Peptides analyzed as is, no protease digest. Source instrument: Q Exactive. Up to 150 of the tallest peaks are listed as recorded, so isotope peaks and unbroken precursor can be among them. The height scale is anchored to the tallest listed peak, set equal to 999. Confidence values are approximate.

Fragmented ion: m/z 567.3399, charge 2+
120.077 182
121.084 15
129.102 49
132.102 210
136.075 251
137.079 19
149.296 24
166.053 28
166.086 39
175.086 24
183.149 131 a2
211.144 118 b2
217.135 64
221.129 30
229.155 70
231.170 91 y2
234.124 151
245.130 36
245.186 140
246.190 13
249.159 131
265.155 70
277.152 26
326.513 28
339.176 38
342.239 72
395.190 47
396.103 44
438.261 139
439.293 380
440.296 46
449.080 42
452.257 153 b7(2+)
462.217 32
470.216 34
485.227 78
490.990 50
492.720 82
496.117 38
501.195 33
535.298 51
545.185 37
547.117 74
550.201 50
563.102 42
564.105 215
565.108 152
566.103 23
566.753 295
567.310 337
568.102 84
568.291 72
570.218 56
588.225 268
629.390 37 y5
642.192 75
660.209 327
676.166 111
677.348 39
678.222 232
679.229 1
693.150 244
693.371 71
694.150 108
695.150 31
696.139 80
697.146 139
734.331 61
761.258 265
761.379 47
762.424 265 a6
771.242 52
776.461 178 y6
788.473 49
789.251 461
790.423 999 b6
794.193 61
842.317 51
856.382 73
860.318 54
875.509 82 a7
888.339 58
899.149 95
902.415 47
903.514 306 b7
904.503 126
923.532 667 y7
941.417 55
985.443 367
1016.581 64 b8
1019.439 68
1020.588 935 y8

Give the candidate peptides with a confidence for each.
IPFFREIIV
Conf.: 0.99
Other candidates: none

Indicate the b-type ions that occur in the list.
b2, b6, b7 and b8.